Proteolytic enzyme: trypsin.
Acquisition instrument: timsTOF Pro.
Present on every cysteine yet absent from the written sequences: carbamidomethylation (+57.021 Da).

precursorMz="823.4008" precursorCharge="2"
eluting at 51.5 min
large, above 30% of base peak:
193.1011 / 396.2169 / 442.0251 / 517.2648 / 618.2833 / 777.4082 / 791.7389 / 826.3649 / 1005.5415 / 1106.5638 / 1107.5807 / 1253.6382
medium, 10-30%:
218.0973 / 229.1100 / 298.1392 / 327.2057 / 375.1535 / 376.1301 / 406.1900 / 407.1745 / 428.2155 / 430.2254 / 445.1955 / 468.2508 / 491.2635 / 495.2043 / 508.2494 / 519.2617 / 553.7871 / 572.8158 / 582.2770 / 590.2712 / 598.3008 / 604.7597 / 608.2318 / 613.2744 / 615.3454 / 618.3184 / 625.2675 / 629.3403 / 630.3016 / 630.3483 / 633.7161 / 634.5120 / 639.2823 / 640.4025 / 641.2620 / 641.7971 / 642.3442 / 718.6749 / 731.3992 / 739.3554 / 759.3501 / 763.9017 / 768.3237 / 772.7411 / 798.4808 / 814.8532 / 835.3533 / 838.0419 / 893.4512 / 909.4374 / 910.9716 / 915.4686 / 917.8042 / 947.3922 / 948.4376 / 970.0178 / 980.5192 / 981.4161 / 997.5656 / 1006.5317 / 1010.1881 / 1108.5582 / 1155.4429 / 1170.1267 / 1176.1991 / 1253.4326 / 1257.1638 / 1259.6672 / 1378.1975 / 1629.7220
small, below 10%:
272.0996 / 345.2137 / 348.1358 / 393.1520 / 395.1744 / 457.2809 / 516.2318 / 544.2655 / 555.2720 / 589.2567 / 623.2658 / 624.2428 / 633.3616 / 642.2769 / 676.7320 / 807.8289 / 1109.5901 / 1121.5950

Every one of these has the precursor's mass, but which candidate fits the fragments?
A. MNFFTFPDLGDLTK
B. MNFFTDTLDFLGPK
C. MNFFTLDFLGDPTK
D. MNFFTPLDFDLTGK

C = MNFFTLDFLGDPTK.

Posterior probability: 99%
Annotation: 1106.5638 -> y10, 1253.6382 -> y11, 517.2648 -> y5, 1005.5415 -> y9, 777.4082 -> y7, 630.3483 -> y6, 618.3184 -> y11-H2O 2+, 376.1301 -> b3-NH3, 553.7871 -> y10 2+, 327.2057 -> y3-H2O, 375.1535 -> b3-H2O, 218.0973 -> a2, 393.1520 -> b3, 623.2658 -> b5-H2O, 624.2428 -> b5-NH3, 345.2137 -> y3